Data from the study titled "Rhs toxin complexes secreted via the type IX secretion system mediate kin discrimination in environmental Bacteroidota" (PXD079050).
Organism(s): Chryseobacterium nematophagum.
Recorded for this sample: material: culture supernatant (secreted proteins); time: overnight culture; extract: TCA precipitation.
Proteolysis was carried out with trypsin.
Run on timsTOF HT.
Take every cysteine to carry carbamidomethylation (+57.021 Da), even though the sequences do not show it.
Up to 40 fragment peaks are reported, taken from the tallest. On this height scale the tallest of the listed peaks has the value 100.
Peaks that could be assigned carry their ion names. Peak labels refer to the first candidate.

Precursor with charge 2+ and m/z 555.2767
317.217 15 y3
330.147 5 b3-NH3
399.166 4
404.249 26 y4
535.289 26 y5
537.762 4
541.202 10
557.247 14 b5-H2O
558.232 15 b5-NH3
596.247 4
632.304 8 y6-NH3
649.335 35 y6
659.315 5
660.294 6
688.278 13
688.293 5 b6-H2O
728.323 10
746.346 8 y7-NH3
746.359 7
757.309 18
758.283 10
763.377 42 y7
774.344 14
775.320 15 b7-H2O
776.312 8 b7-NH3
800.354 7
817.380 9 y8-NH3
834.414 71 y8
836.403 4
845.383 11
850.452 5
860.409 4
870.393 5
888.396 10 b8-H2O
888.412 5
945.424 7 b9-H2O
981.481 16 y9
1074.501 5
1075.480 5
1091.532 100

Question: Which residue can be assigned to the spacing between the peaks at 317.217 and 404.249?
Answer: The difference is 87.032, which corresponds to serine (S), residue mass 87.032.

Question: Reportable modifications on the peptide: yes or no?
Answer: No, there is none to report.

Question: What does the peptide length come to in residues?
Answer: Length: 10 residues.

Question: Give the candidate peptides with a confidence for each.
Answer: QFANNMSLGK
Conf.: very high
Alternatives: none in contention